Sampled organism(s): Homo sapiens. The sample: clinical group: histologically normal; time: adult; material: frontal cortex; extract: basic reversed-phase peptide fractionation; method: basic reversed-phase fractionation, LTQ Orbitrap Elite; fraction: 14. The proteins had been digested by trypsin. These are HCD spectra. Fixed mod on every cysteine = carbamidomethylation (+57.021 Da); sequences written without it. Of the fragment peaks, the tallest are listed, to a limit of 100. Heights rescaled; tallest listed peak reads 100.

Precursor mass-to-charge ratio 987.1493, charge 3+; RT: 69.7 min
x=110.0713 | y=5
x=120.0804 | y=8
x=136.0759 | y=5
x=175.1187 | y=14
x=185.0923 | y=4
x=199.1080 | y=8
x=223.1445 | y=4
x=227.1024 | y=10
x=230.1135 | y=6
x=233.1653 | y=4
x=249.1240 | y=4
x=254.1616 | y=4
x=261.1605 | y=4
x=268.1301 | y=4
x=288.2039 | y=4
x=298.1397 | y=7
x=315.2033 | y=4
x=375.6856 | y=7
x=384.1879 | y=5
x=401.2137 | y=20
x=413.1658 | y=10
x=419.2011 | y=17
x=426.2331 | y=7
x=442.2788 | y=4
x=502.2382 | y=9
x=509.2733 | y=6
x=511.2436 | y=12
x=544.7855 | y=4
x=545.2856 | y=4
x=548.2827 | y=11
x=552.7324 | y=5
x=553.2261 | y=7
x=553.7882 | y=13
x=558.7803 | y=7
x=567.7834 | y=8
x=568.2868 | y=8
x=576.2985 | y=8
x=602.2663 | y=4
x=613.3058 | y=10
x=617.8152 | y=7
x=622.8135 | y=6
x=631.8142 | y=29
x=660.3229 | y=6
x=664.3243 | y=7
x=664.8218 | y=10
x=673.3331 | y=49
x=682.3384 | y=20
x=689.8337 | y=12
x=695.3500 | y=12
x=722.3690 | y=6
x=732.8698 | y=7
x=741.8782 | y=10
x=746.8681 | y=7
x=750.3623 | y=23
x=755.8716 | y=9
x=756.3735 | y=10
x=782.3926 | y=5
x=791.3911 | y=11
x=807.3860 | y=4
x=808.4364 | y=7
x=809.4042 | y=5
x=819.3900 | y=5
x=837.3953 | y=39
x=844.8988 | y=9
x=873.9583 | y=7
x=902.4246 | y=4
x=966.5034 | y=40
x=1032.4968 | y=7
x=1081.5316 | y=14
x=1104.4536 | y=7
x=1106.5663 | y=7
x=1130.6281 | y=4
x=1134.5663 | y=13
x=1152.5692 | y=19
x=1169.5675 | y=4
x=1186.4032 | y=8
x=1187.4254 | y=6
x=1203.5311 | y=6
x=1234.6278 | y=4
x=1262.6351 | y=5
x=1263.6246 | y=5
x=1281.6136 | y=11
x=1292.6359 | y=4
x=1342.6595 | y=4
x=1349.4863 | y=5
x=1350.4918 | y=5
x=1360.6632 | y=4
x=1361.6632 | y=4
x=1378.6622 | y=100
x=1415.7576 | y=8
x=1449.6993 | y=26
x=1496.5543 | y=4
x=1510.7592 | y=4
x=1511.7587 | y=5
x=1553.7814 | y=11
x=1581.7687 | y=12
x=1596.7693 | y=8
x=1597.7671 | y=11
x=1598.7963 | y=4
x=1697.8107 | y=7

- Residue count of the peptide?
  Number of residues: 27.

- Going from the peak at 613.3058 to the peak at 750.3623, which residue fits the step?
  Observed difference: 137.0565. Matching residue: histidine (H). Residue mass: 137.0589.

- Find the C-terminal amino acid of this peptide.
  The residue is arginine (R).

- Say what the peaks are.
  175.1187 (y1 +R) | 401.2137 (y3 +PE) | 548.2827 (y4 +F) | 695.3500 (y5 +F) | 808.4364 (y6 +I) | 966.5034 (y8 +GT) | 1081.5316 (y9 +D) | 1152.5692 (y10 +A) | 1281.6136 (y11 +E) | 1378.6622 (y12 +P) | 689.8337 (y12++) | 1449.6993 (y13 +A) | 1596.7693 (y14 +F) | 1697.8107 (y15 +T) | 254.1616 (b2 +RP) | 613.3058 (b6) | 750.3623 (b7 +H) | 375.6856 (b7++) | 837.3953 (b8 +S) | 419.2011 (b8++) | 511.2436 (b10++ +PS) | 1134.5663 (b11 +L) | 567.7834 (b11++) | 631.8142 (b12++ +Q) | 682.3384 (b13++ +T) | 755.8716 (b14++ +F) | 1581.7687 (b15 +A) | 791.3911 (b15++) | 384.1879 (y3-NH3) | 1360.6632 (y12-H2O) | 819.3900 (b8-H2O) | 502.2382 (b10-H2O++) | 558.7803 (b11-H2O++) | 622.8135 (b12-H2O++) | 673.3331 (b13-H2O++) | 746.8681 (b14-H2O++) | 782.3926 (b15-H2O++) | 722.3690 (a7) | 809.4042 (a8) | 1106.5663 (a11) | 1553.7814 (a15) | 185.0923 (int PS) | 199.1080 (int PE-CO) | 227.1024 (int PE) | 230.1135 (int QT) | 233.1653 (int IF-CO) | 249.1240 (int TF) | 261.1605 (int IF) | 298.1397 (int APE) | 413.1658 (int PEAD) | 426.2331 (int PSLQ) | 509.2733 (int TIFF) | 110.0713 (H immonium) | 120.0804 (F immonium) | 568.2868 (b11++ M+1) | 756.3735 (b14++ M+1) | 1361.6632 (y12-H2O M+1) | 1597.7671 (y14 M+1)

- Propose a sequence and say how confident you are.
  RPSGSQHSPSLQTFAPEADGTIFFPER
Conf.: confident, 99%

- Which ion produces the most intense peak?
  The peak at m/z 1378.6622 is assigned to y12, which represents the last 12 residues (PEADGTIFFPER), charge 1+.

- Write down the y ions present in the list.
  y1, y3, y4, y5, y6, y8, y9, y10, y11, y12, y13, y14 and y15.

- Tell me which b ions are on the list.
  b2, b6, b7, b8, b10, b11, b12, b13, b14 and b15.

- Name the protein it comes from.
  Rho GTPase-activating protein 39 (ARHGAP39, Q9C0H5), residues 244 to 270.